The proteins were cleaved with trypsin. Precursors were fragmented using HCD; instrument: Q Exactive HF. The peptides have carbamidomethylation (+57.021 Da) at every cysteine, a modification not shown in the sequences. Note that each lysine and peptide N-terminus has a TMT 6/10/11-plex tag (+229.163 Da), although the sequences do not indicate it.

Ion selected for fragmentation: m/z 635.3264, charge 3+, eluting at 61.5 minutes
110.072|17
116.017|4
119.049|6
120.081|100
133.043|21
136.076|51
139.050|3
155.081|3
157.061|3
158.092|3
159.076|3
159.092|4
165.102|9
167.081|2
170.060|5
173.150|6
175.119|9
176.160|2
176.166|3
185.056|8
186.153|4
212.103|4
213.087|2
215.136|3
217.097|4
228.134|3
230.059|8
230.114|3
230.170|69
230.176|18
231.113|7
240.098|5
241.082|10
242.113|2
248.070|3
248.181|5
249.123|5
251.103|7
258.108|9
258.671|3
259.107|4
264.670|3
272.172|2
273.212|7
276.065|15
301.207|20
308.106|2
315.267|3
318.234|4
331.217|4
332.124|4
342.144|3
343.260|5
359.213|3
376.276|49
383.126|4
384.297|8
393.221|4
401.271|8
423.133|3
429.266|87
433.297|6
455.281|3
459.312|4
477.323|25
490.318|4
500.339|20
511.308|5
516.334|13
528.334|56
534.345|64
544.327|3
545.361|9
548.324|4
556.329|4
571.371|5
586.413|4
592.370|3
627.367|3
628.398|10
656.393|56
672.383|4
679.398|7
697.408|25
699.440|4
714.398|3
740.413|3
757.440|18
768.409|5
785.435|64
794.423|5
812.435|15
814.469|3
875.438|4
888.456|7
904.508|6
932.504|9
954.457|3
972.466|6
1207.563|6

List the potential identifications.
AQVQEFCDYGTK
Reliability: secure, 99%

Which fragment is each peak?
m/z 120.081: immonium F
m/z 133.043: immonium C(cam)
m/z 136.076: immonium Y
m/z 159.076: int. GT
m/z 228.134: int. QV
m/z 230.114: int. QE-CO
m/z 230.170: tag ion
m/z 240.098: int. QE-H2O
m/z 248.070: int. CD-CO
m/z 258.108: int. QE
m/z 258.671: y3-H2O++
m/z 273.212: a1+
m/z 276.065: int. CD
m/z 301.207: b1+
m/z 308.106: int. FC
m/z 376.276: y1+
m/z 401.271: a2+
m/z 423.133: int. FCD
m/z 429.266: b2+
m/z 459.312: y2-H2O+
m/z 477.323: y2+
m/z 500.339: a3+
m/z 511.308: b3-NH3+
m/z 516.334: y3-H2O+
m/z 528.334: b3+
m/z 534.345: y3+
m/z 628.398: a4+
m/z 656.393: b4+
m/z 679.398: y4-H2O+
m/z 697.408: y4+
m/z 757.440: a5+
m/z 768.409: b5-NH3+
m/z 785.435: b5+
m/z 794.423: y5-H2O+
m/z 812.435: y5+
m/z 904.508: a6+
m/z 932.504: b6+
m/z 954.457: y6-H2O+
m/z 972.466: y6+
m/z 1207.563: b8+

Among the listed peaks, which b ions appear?
b1, b2, b3, b4, b5, b6 and b8.